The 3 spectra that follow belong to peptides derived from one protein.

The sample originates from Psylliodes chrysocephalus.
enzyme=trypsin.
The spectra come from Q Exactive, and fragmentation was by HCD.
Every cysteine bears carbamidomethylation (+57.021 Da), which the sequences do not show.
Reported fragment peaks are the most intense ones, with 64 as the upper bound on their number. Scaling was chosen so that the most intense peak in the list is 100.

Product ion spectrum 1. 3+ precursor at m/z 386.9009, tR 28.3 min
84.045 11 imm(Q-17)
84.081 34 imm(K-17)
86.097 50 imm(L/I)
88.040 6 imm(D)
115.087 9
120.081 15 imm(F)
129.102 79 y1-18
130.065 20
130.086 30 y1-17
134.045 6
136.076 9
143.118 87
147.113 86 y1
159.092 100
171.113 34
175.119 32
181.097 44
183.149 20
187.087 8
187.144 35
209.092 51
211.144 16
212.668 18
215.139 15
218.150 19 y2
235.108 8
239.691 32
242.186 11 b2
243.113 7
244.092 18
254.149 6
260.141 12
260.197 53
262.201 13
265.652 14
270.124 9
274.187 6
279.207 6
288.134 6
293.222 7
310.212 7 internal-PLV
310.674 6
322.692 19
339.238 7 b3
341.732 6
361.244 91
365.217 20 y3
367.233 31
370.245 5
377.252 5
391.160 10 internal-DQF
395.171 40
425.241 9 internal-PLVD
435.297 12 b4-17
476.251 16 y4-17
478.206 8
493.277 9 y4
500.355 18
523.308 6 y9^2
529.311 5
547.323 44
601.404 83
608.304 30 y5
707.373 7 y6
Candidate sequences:
1. LKPLVDQFAK [99%]

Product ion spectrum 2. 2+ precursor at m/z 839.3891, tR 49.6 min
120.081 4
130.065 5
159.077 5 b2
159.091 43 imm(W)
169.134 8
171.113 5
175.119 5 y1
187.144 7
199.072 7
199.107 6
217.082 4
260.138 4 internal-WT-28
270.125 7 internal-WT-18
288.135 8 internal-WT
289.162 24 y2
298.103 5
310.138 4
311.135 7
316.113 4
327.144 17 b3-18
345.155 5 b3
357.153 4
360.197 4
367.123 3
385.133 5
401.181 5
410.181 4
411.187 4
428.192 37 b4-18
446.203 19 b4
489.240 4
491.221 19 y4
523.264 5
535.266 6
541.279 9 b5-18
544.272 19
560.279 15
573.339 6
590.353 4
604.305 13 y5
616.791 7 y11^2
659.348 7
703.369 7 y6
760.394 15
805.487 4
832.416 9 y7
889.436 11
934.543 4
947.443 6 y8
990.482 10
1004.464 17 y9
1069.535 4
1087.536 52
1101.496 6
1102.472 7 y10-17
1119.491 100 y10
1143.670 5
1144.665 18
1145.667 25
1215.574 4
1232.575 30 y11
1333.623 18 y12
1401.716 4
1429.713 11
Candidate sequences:
1. ASWTIN[Deamidated]GDEVISDNR [99%]

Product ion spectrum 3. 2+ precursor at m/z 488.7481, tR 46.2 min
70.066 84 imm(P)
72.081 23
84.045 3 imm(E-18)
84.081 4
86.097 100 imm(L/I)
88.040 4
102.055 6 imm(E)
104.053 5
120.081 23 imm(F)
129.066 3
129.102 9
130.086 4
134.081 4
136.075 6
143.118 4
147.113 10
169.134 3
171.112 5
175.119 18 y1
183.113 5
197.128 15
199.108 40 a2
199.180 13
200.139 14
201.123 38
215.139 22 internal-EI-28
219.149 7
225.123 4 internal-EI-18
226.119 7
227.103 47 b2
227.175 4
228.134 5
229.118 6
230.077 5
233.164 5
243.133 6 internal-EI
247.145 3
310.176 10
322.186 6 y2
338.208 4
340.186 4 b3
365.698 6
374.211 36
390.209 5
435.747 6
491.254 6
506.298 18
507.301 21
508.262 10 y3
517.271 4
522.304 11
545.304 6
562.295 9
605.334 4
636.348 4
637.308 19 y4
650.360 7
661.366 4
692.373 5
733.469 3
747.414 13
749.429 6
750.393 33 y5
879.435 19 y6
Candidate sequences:
1. PEIEWFR [99%]

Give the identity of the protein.
non-specific serine/threonine protein kinase (PSYICH_LOCUS4557, A0A9P0CR31).